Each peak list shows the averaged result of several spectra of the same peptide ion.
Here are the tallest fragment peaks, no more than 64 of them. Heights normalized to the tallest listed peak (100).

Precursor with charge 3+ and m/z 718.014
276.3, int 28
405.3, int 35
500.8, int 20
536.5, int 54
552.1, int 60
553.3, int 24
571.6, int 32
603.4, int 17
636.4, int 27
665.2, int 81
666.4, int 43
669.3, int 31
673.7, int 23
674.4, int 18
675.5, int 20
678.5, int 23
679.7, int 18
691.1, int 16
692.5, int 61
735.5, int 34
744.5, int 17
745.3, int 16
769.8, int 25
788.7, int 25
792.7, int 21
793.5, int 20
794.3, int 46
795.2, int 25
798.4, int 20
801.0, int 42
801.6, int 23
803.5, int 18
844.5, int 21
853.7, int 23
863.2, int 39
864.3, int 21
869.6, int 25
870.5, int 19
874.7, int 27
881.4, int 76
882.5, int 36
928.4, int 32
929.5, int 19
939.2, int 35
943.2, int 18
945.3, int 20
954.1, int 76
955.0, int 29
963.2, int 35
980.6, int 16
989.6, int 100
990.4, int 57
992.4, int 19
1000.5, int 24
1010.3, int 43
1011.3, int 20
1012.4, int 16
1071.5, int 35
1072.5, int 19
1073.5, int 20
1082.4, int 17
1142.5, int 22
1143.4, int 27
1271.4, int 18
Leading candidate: VQSILQEMAAAESEIM[Oxidation]ETR (confidence 0.99)
Modified residues: oxidation on M16
Elemental formula: C88H150N24O34S2
Calculated monoisotopic mass: 2151.0188 Da
Protein's organism: Escherichia coli
Residues whose order the peaks leave open: V1-Q2, S3-I4, L5-Q6, M8-A9
Annotation: 276.3 y2, 405.3 y3, 500.8 b9++, 536.5 b10++, 552.1 y4, 571.6 b11++, 603.4 y11-H2O++, 636.4 b12++, 665.2 y5, 669.3 b6, 735.5 b14-H2O++, 744.5 b14++, 794.3 y6, 795.2 y6 isotope, 798.4 b7, 801.0 b15++, 863.2 y15++, 874.7 b16++, 881.4 y7, 882.5 y7 isotope, 939.2 b17++, 963.2 y17++, 980.6 b18-H2O++, 989.6 b18++, 992.4 y8-H2O, 1000.5 b9, 1010.3 y8, 1011.3 y8 isotope, 1071.5 b10, 1072.5 b10 isotope, 1142.5 b11, 1271.4 b12

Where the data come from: Species sampled: Escherichia coli. MS/MS fragmentation: CID. Expect fragment mass errors of up to 0.5 m/z.